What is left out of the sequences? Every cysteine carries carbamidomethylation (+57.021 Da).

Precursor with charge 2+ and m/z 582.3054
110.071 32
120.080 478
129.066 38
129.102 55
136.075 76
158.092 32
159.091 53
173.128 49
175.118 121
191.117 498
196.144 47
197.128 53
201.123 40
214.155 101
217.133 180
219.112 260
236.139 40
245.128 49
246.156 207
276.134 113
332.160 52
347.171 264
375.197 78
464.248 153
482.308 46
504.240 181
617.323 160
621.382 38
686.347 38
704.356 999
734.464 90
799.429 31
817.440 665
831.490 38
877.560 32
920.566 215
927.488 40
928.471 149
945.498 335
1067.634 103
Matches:
1. AFQISLEEAR - 0.99
PTMs: none; Elemental formula: C51H82N14O17; Monoisotopic mass: 1162.5982 Da; Error: -1.7 ppm; Backbone bonds with an ion: 8 of 9; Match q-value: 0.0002; Measured neutral mass: 1162.596 Da; Specificity: one end was not made by the enzyme; Stretches of unproven order: A1-F2
Ion assignments:
110.071 32 ?
120.080 478 F immonium
129.066 38 ?
129.102 55 ?
136.075 76 ?
158.092 32 y1-NH3
159.091 53 ?
173.128 49 IS-CO internal
175.118 121 y1
191.117 498 a2
196.144 47 ?
197.128 53 ?
201.123 40 IS internal
214.155 101 ?
217.133 180 ?
219.112 260 b2
236.139 40 ?
245.128 49 ?
246.156 207 y2
276.134 113 FQ internal
332.160 52 ?
347.171 264 b3
375.197 78 y3
464.248 153 y8-H2O++
482.308 46 ?
504.240 181 y4
617.323 160 y5
621.382 38 ?
686.347 38 y6-H2O
704.356 999 y6
734.464 90 ?
799.429 31 y7-H2O
817.440 665 y7
831.490 38 ?
877.560 32 ?
920.566 215 ?
927.488 40 y8-H2O
928.471 149 y8-NH3
945.498 335 y8
1067.634 103 ?

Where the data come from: Experimental condition: organism: Brassica napus; material: rapeseed protein isolate; extract: alkaline extraction, acid precipitation, soluble at pH 7.2, ultrafiltration 3 kDa. Digestion enzyme: trypsin. The fragmentation method was HCD, and the measurements were made on Orbitrap Exploris 480.